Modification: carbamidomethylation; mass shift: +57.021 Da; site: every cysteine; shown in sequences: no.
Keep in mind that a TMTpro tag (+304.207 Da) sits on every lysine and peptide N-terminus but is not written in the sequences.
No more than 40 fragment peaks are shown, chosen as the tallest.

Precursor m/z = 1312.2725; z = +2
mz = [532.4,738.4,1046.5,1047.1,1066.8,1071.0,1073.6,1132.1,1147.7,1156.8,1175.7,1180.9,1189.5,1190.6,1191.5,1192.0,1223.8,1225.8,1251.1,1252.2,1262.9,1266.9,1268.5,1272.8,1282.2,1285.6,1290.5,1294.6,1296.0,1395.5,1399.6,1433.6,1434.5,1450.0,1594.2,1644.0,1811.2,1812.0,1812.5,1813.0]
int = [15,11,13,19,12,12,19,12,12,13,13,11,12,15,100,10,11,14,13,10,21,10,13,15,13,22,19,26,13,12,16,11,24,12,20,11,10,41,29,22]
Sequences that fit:
1. INPLAPAELVIDHSVIADK, tentative
Observed mass: 2622.530 Da
Identified fragments:
y7: 1073.6
b2: 532.4
y17^2+: 1046.5
b9: 1223.8
y14: 1811.2

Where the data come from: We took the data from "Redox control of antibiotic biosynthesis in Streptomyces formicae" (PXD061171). This one is from Streptomyces formicae. Experimental condition: material: whole-cell biomass; medium: SFM agar; time: 5 days growth. Protease for the digest: trypsin. For these measurements the instrument was Orbitrap Eclipse and fragmentation was done by CID. Low-resolution MS/MS; allow 0.5 m/z on fragment masses.